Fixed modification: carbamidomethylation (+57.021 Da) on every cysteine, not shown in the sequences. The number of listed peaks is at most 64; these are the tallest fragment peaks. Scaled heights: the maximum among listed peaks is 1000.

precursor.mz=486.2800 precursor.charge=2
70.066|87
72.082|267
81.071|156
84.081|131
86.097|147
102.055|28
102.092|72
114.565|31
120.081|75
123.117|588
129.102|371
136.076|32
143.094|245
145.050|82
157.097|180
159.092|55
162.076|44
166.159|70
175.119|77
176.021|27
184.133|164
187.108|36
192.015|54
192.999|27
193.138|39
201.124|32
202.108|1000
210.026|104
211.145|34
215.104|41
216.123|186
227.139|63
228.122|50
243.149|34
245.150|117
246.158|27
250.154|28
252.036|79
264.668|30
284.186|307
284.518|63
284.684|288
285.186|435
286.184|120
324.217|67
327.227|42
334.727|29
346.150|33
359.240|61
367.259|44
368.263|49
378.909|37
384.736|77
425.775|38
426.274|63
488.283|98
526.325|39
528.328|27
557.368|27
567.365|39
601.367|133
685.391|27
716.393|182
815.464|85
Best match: GVVDIEALR (firm, 99%)
Mods: none
Monoisotopic mass: 970.5447 Da
Matched intensity: 22%
Cleavages seen: 6 of 8
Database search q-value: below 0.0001
Protein match: UDP-glucose 6-dehydrogenase (UGD, D7FGR7)
Protein's organism: Ectocarpus siliculosus
Observed mass: 970.545 Da
Interpreted peaks:
72.082,immonium V
86.097,immonium L/I
102.055,immonium E
129.102,a(2)
157.097,b(2)
175.119,y(1)
359.240,y(3)
488.283,y(4)
601.367,y(5)
716.393,y(6)
815.464,y(7)

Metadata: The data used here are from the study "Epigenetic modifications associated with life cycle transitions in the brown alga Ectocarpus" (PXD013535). Source organism: Ectocarpus siliculosus. Proteins were digested with trypsin. Instrument: Q Exactive HF-X, HCD.